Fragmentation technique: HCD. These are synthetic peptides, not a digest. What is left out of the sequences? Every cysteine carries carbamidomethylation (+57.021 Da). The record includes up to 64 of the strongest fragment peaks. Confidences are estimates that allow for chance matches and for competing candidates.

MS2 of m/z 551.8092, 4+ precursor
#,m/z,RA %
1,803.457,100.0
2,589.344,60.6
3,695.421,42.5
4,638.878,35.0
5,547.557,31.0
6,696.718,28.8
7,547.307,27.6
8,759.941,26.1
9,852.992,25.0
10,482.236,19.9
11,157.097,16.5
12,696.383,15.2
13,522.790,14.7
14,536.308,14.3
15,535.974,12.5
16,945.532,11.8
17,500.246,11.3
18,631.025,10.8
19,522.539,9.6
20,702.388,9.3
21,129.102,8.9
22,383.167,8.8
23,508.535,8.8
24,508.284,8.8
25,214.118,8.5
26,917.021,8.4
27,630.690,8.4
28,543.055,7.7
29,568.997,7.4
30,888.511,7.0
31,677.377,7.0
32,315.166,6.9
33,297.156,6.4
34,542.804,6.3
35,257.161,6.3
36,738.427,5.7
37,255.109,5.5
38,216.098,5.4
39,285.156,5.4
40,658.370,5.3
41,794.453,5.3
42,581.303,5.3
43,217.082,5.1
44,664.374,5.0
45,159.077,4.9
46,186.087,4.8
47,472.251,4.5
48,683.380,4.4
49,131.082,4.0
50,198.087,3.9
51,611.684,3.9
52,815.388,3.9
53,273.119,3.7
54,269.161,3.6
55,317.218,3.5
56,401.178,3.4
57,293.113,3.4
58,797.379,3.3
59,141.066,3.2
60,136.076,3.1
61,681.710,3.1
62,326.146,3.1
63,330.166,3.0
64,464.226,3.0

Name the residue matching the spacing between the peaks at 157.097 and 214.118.
Subtraction gives 57.021, which matches the residue mass of glycine (G) (57.021).

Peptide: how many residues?
24 residues in total.

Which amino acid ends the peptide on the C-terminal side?
Lysine (K)

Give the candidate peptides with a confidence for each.
VGGTGGAVSELVPRSVGAGHVVAK
How sure: 99%
Lower-ranked matches: none close

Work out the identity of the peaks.
y16 2+: 803.457
y12 2+: 589.344
y14 2+: 695.421
y13 2+: 638.878
precursor-NH3 4+: 547.557
precursor-H2O 4+: 547.307
y15 2+: 759.941
y17 2+: 852.992
b7-H2O: 482.236
b2: 157.097
y16 3+ M+1: 536.308
y16 3+: 535.974
y20 2+: 945.532
b7: 500.246
y20 3+ M+1: 631.025
y23 3+: 702.388
a2: 129.102
b3: 214.118
y19 2+: 917.021
y20 3+: 630.690
y17 3+: 568.997
y18 2+: 888.511
b4: 315.166
b4-H2O: 297.156
y8: 738.427
internal-GGT: 216.098
internal-GGAV: 285.156
y16-H2O 2+: 794.453
b8-H2O: 581.303
internal-SE: 217.082
y21 3+: 664.374
internal-GT: 159.077
internal-GGA: 186.087
a7: 472.251
y22 3+: 683.380
internal-GT-CO: 131.082
internal-GGT-H2O: 198.087
y19 3+: 611.684
b10: 815.388
internal-GGTG: 273.119
y3: 317.218
b10-H2O: 797.379
internal-GT-H2O: 141.066
internal-SEL: 330.166

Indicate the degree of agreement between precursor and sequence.
The theoretical m/z is 551.8091, which gives an error of +0.2 ppm.

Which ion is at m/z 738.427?
It is y8 at m/z 738.427: the last 8 residues (GAGHVVAK), charge 1+.

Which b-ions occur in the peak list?
b2, b3, b4, b7 and b10.

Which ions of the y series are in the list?
y3, y8, y12, y13, y14, y15, y16, y17, y18, y19, y20, y21, y22 and y23.